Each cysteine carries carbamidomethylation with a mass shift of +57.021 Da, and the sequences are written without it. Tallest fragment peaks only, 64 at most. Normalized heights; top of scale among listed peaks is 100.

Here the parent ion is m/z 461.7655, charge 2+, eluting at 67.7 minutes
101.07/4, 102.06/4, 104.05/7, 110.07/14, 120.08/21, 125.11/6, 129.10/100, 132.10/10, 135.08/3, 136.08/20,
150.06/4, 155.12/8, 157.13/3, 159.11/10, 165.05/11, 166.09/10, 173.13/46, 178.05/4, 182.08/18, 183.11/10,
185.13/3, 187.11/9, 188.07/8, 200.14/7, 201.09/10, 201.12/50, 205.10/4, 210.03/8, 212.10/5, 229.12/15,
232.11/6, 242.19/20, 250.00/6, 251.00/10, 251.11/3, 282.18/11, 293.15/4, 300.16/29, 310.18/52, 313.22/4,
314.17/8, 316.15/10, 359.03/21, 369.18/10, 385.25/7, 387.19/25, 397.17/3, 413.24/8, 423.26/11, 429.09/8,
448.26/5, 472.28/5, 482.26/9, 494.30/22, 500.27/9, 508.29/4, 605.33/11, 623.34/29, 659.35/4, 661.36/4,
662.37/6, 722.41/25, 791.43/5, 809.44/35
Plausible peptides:
1. LSVEALKY: 0.99
Molecular formula: C43H71N9O13
Monoisotopic mass: 921.5171 Da
Share of listed intensity explained: 61%
Backbone bonds with an ion: 7 of 7
Protein match: MICOS complex subunit MIC60 (IMMT, Q16891)
Species: Homo sapiens
Neutral mass: 921.516 Da
Residues the ladder does not order: none
Matched peaks:
m/z 102.06: Imm-E
m/z 136.08: Imm-Y
m/z 157.13: int. AL-CO
m/z 159.11: int. SV-CO
m/z 173.13: a2
m/z 182.08: y1
m/z 183.11: b2-H2O
m/z 185.13: int. AL
m/z 187.11: int. SV
m/z 201.09: int. EA
m/z 201.12: b2
m/z 229.12: int. VE
m/z 242.19: int. LK
m/z 282.18: b3-H2O
m/z 293.15: y2-NH3
m/z 300.16: int. VEA
m/z 310.18: y2
m/z 313.22: int. ALK
m/z 314.17: int. EAL
m/z 316.15: int. SVE
m/z 387.19: int. SVEA
m/z 413.24: int. VEAL
m/z 423.26: y3
m/z 482.26: b5-H2O
m/z 494.30: y4
m/z 500.27: b5
m/z 605.33: y5-H2O
m/z 623.34: y5
m/z 722.41: y6
m/z 791.43: y7-H2O
m/z 809.44: y7

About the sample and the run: Sample source (organism): Homo sapiens. Conditions of this sample: material: prefrontal cortex, sarkosyl-insoluble filament extract; clinical group: FTLD-TDP type C; extract: sarkosyl-insoluble, chymotrypsin digest; fraction: 3. The protein sample was treated with chymotrypsin for digestion. Measured on Q Exactive Plus (HCD).